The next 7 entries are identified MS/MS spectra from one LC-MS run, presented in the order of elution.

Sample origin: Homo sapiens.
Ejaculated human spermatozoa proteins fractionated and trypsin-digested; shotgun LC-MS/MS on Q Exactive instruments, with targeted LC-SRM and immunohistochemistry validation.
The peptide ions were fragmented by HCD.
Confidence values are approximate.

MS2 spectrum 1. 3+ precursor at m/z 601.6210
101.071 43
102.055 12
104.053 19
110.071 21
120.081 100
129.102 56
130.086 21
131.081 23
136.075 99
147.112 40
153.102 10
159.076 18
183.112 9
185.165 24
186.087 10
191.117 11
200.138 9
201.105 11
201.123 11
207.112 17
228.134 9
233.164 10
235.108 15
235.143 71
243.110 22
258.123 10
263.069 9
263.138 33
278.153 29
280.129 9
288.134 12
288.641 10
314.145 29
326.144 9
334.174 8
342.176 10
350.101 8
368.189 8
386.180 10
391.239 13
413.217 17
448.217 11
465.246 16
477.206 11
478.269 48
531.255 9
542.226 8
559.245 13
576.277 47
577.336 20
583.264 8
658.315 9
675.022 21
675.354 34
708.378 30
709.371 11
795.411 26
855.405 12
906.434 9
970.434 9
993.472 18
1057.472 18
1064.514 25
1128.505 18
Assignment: VYANQVASDM(ox)MVSLMK - probable, 95%
Mods: oxidation on M10
Protein: A-kinase anchor protein 4 (AKAP4, Q5JQC9)
Fragment annotation:
101.071 43 imm. Q
102.055 12 unknown
104.053 19 imm. M
110.071 21 unknown
120.081 100 unknown
129.102 56 y1-H2O
130.086 21 y1-NH3
131.081 23 int. AS-CO
136.075 99 imm. Y
147.112 40 y1
153.102 10 unknown
159.076 18 int. AS
183.112 9 int. SL-H2O
185.165 24 unknown
186.087 10 int. AN
191.117 11 unknown
200.138 9 int. QV-CO
201.105 11 unknown
201.123 11 int. SL
207.112 17 int. YA-CO
228.134 9 int. QV
233.164 10 unknown
235.108 15 int. YA
235.143 71 a2
243.110 22 int. NQ
258.123 10 unknown
263.069 9 int. DM(ox)
263.138 33 b2
278.153 29 y2
280.129 9 unknown
288.134 12 unknown
288.641 10 unknown
314.145 29 int. ANQ
326.144 9 unknown
334.174 8 b3
342.176 10 int. NQV
350.101 8 int. SDM(ox)
368.189 8 unknown
386.180 10 unknown
391.239 13 y3
413.217 17 int. ANQV
448.217 11 b4
465.246 16 unknown
477.206 11 y8-NH3(2+)
478.269 48 y4
531.255 9 unknown
542.226 8 unknown
559.245 13 b5-NH3
576.277 47 b5
577.336 20 y5
583.264 8 unknown
658.315 9 b6-NH3
675.022 21 unknown
675.354 34 unknown
708.378 30 y6
709.371 11 unknown
795.411 26 unknown
855.405 12 y7
906.434 9 y8-CH4SO
970.434 9 y8
993.472 18 y9-CH4SO
1057.472 18 y9
1064.514 25 y10-CH4SO
1128.505 18 y10

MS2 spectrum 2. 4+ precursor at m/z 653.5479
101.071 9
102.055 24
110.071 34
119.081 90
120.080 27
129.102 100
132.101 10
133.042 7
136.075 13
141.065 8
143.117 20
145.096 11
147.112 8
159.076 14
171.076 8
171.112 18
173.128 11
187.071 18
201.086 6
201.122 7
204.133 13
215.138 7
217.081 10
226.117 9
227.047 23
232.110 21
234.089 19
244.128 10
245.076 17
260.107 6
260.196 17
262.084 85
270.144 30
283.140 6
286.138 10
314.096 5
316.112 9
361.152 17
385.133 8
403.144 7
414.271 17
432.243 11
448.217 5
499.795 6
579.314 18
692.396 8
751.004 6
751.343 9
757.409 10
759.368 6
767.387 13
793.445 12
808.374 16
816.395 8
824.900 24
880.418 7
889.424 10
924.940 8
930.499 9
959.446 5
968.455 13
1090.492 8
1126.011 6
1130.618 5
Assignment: TC(cam)VADESAEN(deam)C(cam)DKSLHTLFGDKL - confident, 99%
Mods: carbamidomethylation on C2, deamidation on N10 and carbamidomethylation on C11
Protein: Albumin (ALB, P02768)
Fragment annotation:
101.071 9 unknown
102.055 24 imm. E
110.071 34 imm. H
119.081 90 unknown
120.080 27 imm. F
129.102 100 unknown
132.101 10 y1
133.042 7 imm. C(cam)
136.075 13 unknown
141.065 8 unknown
143.117 20 unknown
145.096 11 unknown
147.112 8 unknown
159.076 14 unknown
171.076 8 unknown
171.112 18 unknown
173.128 11 unknown
187.071 18 unknown
201.086 6 unknown
201.122 7 unknown
204.133 13 unknown
215.138 7 unknown
217.081 10 unknown
226.117 9 unknown
227.047 23 unknown
232.110 21 unknown
234.089 19 a2
244.128 10 unknown
245.076 17 unknown
260.107 6 unknown
260.196 17 y2
262.084 85 b2
270.144 30 unknown
283.140 6 unknown
286.138 10 int. VAD
314.096 5 unknown
316.112 9 int. ADE
361.152 17 b3
385.133 8 unknown
403.144 7 int. ADES
414.271 17 unknown
432.243 11 y4
448.217 5 int. FGDK
499.795 6 unknown
579.314 18 y5
692.396 8 y6
751.004 6 y20(3+)
751.343 9 y20(3+) isotope
757.409 10 unknown
759.368 6 unknown
767.387 13 y13(2+)
793.445 12 y7
808.374 16 unknown
816.395 8 y14-NH3(2+)
824.900 24 y14(2+)
880.418 7 y15-H2O(2+)
889.424 10 y15(2+)
924.940 8 y16(2+)
930.499 9 y8
959.446 5 y17-H2O(2+)
968.455 13 y17(2+)
1090.492 8 y19(2+)
1126.011 6 y20(2+)
1130.618 5 y10

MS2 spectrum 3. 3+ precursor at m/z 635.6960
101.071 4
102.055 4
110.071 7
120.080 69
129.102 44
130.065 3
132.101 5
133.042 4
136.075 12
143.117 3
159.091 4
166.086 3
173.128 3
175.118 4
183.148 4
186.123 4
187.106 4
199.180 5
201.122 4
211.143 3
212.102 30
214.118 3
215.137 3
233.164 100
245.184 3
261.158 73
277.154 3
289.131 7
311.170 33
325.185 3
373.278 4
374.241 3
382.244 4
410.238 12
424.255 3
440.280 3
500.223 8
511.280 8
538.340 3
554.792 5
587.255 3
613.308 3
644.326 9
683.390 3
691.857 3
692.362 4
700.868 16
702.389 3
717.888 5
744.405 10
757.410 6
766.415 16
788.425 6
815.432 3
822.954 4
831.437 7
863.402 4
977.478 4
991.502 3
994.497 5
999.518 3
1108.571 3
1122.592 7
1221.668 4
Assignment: FIIPNVVKYSPNC(cam)KLL - confident, 99%
Mods: carbamidomethylation on C13
Protein: L-lactate dehydrogenase A chain (LDHA, P00338)
Fragment annotation:
101.071 4 unknown
102.055 4 unknown
110.071 7 unknown
120.080 69 imm. F
129.102 44 unknown
130.065 3 unknown
132.101 5 y1
133.042 4 imm. C(cam)
136.075 12 imm. Y
143.117 3 unknown
159.091 4 unknown
166.086 3 unknown
173.128 3 unknown
175.118 4 unknown
183.148 4 int. IP-CO
186.123 4 int. NV-CO
187.106 4 unknown
199.180 5 unknown
201.122 4 unknown
211.143 3 int. IP
212.102 30 int. PN
214.118 3 int. NV
215.137 3 unknown
233.164 100 a2
245.184 3 y2
261.158 73 b2
277.154 3 unknown
289.131 7 int. C(cam)K
311.170 33 int. PNV
325.185 3 int. IPN
373.278 4 y3
374.241 3 b3
382.244 4 unknown
410.238 12 int. PNVV
424.255 3 int. IPNV
440.280 3 unknown
500.223 8 int. PNC(cam)K
511.280 8 y13(3+)
538.340 3 unknown
554.792 5 unknown
587.255 3 unknown
613.308 3 int. PNC(cam)KL
644.326 9 unknown
683.390 3 unknown
691.857 3 unknown
692.362 4 unknown
700.868 16 unknown
702.389 3 unknown
717.888 5 y12(2+)
744.405 10 y6
757.410 6 y13-H2O(2+)
766.415 16 y13(2+)
788.425 6 unknown
815.432 3 unknown
822.954 4 y14(2+)
831.437 7 y7
863.402 4 unknown
977.478 4 y8-NH3
991.502 3 unknown
994.497 5 y8
999.518 3 unknown
1108.571 3 unknown
1122.592 7 y9
1221.668 4 y10

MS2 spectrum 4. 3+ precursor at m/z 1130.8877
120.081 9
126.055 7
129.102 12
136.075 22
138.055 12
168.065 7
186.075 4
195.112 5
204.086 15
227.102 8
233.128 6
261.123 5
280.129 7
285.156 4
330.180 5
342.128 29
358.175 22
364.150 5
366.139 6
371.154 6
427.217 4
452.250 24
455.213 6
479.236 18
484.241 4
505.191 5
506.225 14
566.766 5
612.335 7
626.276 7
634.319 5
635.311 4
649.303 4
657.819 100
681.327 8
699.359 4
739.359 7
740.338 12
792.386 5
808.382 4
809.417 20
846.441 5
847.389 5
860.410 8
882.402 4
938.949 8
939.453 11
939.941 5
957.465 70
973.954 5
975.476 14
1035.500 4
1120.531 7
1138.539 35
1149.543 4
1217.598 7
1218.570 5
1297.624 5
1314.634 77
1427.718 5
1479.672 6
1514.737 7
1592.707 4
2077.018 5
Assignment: KPASDISFEYPEDIGNLSLPPYPPEKPENF - confident, 99%
Mods: none
Protein: A-kinase anchor protein 3 (AKAP3, O75969)
Fragment annotation:
120.081 9 imm. F
126.055 7 unknown
129.102 12 unknown
136.075 22 imm. Y
138.055 12 unknown
168.065 7 unknown
186.075 4 unknown
195.112 5 int. PP
204.086 15 unknown
227.102 8 int. PE
233.128 6 int. YP-CO
261.123 5 int. YP
280.129 7 y2
285.156 4 int. IGN
330.180 5 unknown
342.128 29 int. PED
358.175 22 int. PPY
364.150 5 int. SFE
366.139 6 unknown
371.154 6 int. PASD
427.217 4 unknown
452.250 24 int. PPEK
455.213 6 int. PEDI
479.236 18 y8(2+)
484.241 4 int. EKPE
505.191 5 int. YPED
506.225 14 y4
566.766 5 unknown
612.335 7 b6
626.276 7 int. PEDIGN
634.319 5 y5
635.311 4 unknown
649.303 4 y11-NH3(2+)
657.819 100 y11(2+)
681.327 8 int. PPYPPE
699.359 4 b7
739.359 7 unknown
740.338 12 b13(2+)
792.386 5 unknown
808.382 4 unknown
809.417 20 unknown
846.441 5 b8
847.389 5 unknown
860.410 8 y7
882.402 4 b16(2+)
938.949 8 b17(2+)
939.453 11 y8-H2O
939.941 5 unknown
957.465 70 y8
973.954 5 b18-NH3(2+)
975.476 14 b9
1035.500 4 unknown
1120.531 7 y9
1138.539 35 b10
1149.543 4 unknown
1217.598 7 y10
1218.570 5 b11-NH3
1297.624 5 y11-NH3
1314.634 77 y11
1427.718 5 y12
1479.672 6 b13
1514.737 7 y13
1592.707 4 unknown
2077.018 5 b19

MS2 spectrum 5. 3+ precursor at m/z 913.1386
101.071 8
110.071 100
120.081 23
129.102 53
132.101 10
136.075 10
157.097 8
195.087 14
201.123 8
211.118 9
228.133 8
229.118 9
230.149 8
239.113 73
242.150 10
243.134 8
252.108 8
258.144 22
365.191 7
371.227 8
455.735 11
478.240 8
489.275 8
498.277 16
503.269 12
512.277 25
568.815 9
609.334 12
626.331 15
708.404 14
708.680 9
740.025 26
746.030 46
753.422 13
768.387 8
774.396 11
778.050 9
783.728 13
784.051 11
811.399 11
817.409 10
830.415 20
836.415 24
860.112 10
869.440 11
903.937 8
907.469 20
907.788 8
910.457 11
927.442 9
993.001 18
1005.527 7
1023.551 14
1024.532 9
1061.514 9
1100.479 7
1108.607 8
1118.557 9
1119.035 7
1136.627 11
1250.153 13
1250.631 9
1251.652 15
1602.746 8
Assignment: HTKEIVSDLIDSC(cam)MKNLHNITGVL - probable, 90%
Mods: carbamidomethylation on C13
Protein: A-kinase anchor protein 4 (AKAP4, Q5JQC9)
Fragment annotation:
101.071 8 unknown
110.071 100 imm. H
120.081 23 unknown
129.102 53 int. GV-CO
132.101 10 y1
136.075 10 unknown
157.097 8 int. GV
195.087 14 unknown
201.123 8 int. DL-CO
211.118 9 a2
228.133 8 int. NL
229.118 9 int. DL
230.149 8 int. TK
239.113 73 b2
242.150 10 unknown
243.134 8 int. EI
252.108 8 int. HN
258.144 22 int. KE
365.191 7 int. NLH
371.227 8 y4-H2O
455.735 11 b8(2+)
478.240 8 b4-H2O
489.275 8 unknown
498.277 16 unknown
503.269 12 b9-H2O(2+)
512.277 25 b9(2+)
568.815 9 b10(2+)
609.334 12 b5
626.331 15 b11(2+)
708.404 14 b6
708.680 9 unknown
740.025 26 unknown
746.030 46 unknown
753.422 13 y7
768.387 8 unknown
774.396 11 unknown
778.050 9 unknown
783.728 13 unknown
784.051 11 unknown
811.399 11 unknown
817.409 10 unknown
830.415 20 unknown
836.415 24 unknown
860.112 10 unknown
869.440 11 unknown
903.937 8 unknown
907.469 20 precursor-NH3(3+)
907.788 8 unknown
910.457 11 b8
927.442 9 b16-H2O(2+)
993.001 18 b17(2+)
1005.527 7 b9-H2O
1023.551 14 b9
1024.532 9 unknown
1061.514 9 b18(2+)
1100.479 7 unknown
1108.607 8 unknown
1118.557 9 b19(2+)
1119.035 7 unknown
1136.627 11 b10
1250.153 13 y22(2+)
1250.631 9 unknown
1251.652 15 b11
1602.746 8 unknown

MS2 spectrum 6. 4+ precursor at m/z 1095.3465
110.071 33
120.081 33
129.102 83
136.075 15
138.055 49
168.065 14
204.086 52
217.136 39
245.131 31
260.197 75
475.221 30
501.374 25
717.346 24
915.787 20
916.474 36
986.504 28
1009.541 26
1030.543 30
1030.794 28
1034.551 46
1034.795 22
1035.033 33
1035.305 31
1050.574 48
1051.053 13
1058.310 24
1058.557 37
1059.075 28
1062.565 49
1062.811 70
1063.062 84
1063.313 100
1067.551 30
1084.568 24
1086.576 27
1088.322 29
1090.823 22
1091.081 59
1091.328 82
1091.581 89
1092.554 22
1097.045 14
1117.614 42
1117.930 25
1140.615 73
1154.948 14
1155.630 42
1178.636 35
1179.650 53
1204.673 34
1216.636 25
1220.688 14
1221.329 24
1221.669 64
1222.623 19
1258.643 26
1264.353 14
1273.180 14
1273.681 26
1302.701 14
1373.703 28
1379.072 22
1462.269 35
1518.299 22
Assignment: MLTELEKALNSIIDVYHKYSLIKGNFHAVYRDDLKKL - probable, 90%
Mods: none
Protein: Protein S100-A8 (S100A8, P05109)
Fragment annotation:
110.071 33 imm. H
120.081 33 imm. F
129.102 83 unknown
136.075 15 imm. Y
138.055 49 unknown
168.065 14 unknown
204.086 52 unknown
217.136 39 a2
245.131 31 b2
260.197 75 y2
475.221 30 b4
501.374 25 y4
717.346 24 b6
915.787 20 unknown
916.474 36 b8
986.504 28 unknown
1009.541 26 unknown
1030.543 30 unknown
1030.794 28 unknown
1034.551 46 unknown
1034.795 22 unknown
1035.033 33 unknown
1035.305 31 unknown
1050.574 48 y8
1051.053 13 unknown
1058.310 24 unknown
1058.557 37 unknown
1059.075 28 y18(2+)
1062.565 49 unknown
1062.811 70 unknown
1063.062 84 unknown
1063.313 100 unknown
1067.551 30 unknown
1084.568 24 unknown
1086.576 27 unknown
1088.322 29 unknown
1090.823 22 precursor-H2O(4+)
1091.081 59 precursor-NH3(4+)
1091.328 82 precursor-NH3(4+) isotope
1091.581 89 precursor-NH3(4+) 2nd isotope
1092.554 22 unknown
1097.045 14 unknown
1117.614 42 unknown
1117.930 25 unknown
1140.615 73 y19(2+)
1154.948 14 y29(3+)
1155.630 42 unknown
1178.636 35 y30(3+)
1179.650 53 unknown
1204.673 34 y20(2+)
1216.636 25 b31(3+)
1220.688 14 y10
1221.329 24 y31(3+)
1221.669 64 y31(3+) isotope
1222.623 19 b21-H2O(2+)
1258.643 26 unknown
1264.353 14 y32(3+)
1273.180 14 y21(2+)
1273.681 26 y21(2+) isotope
1302.701 14 unknown
1373.703 28 b35(3+)
1379.072 22 unknown
1462.269 35 unknown
1518.299 22 y25(2+)

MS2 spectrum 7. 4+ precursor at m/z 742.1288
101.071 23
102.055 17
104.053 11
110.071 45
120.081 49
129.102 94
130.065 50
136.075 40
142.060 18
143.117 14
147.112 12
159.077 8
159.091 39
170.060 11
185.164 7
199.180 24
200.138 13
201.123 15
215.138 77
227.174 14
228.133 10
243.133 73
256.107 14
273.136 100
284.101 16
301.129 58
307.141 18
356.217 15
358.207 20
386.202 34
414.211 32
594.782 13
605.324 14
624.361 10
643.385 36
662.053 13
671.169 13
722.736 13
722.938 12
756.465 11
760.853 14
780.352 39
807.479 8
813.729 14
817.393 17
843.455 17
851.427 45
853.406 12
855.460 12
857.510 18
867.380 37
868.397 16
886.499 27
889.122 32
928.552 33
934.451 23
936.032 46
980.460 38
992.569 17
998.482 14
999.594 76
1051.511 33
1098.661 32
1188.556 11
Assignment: NWLLSDLQKYALGFQHALSPSTSTC(cam)K - confident, 99%
Mods: carbamidomethylation on C25
Protein: A-kinase anchor protein 4 (AKAP4, Q5JQC9)
Fragment annotation:
101.071 23 imm. Q
102.055 17 unknown
104.053 11 unknown
110.071 45 imm. H
120.081 49 imm. F
129.102 94 y1-H2O
130.065 50 unknown
136.075 40 imm. Y
142.060 18 unknown
143.117 14 unknown
147.112 12 y1
159.077 8 unknown
159.091 39 imm. W
170.060 11 unknown
185.164 7 unknown
199.180 24 int. LL-CO
200.138 13 unknown
201.123 15 int. LS
215.138 77 unknown
227.174 14 int. LL
228.133 10 unknown
243.133 73 unknown
256.107 14 unknown
273.136 100 a2
284.101 16 b2-NH3
301.129 58 b2
307.141 18 y2
356.217 15 unknown
358.207 20 unknown
386.202 34 unknown
414.211 32 b3
594.782 13 y11(2+)
605.324 14 unknown
624.361 10 unknown
643.385 36 unknown
662.053 13 unknown
671.169 13 unknown
722.736 13 unknown
722.938 12 unknown
756.465 11 unknown
760.853 14 y14(2+)
780.352 39 y7
807.479 8 unknown
813.729 14 y22(3+)
817.393 17 y15(2+)
843.455 17 unknown
851.427 45 y23(3+)
853.406 12 unknown
855.460 12 unknown
857.510 18 unknown
867.380 37 y8
868.397 16 unknown
886.499 27 unknown
889.122 32 y24(3+)
928.552 33 unknown
934.451 23 y17(2+)
936.032 46 unknown
980.460 38 y9
992.569 17 unknown
998.482 14 y18(2+)
999.594 76 unknown
1051.511 33 y10
1098.661 32 unknown
1188.556 11 y11